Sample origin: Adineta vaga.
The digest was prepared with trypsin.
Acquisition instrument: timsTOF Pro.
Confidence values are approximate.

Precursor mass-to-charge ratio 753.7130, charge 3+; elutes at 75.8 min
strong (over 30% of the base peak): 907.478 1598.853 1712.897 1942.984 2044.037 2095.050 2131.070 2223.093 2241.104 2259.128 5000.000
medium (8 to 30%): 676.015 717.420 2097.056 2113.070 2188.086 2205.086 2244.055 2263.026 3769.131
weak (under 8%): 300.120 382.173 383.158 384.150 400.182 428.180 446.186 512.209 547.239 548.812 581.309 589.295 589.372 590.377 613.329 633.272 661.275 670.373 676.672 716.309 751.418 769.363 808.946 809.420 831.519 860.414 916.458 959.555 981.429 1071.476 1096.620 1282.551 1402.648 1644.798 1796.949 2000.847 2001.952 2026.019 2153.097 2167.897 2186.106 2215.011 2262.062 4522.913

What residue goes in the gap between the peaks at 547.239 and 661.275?
The distance between the peaks is 114.036, which fits the residue mass of asparagine (N), 114.043.

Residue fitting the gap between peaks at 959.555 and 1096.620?
The residue mass of histidine (H) is 137.059, which matches the gap of 137.065.

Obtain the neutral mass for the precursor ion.
Evaluating 3 × (m/z − 1.00728) gives 2258.117 Da.

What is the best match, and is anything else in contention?
AGSTETNPYLEHELQTLLSR (confident, 99%)

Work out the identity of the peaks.
b5-18 428.180
b5 446.186
b6 547.239
y9(2+) 548.812
y5 589.372
y10(2+) 613.329
b7 661.275
y6 717.420
y12(2+) 751.418
y15(2+) 907.478
y8 959.555
y9 1096.620
b12-18 1282.551
y13 1598.853
y14 1712.897
y15-17 1796.949
y16 1942.984
y17-18 2026.019
y17 2044.037
y18-18 2113.070
y18 2131.070
y19 2188.086
prec 2259.128

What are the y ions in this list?
y5, y6, y8, y9, y10, y12, y13, y14, y15, y16, y17, y18 and y19.

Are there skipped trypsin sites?
None were missed.

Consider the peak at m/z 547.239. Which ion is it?
mz=547.239; ion=b6; description=the first 6 residues (AGSTET), charge 1+

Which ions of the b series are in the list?
b5, b6 and b7.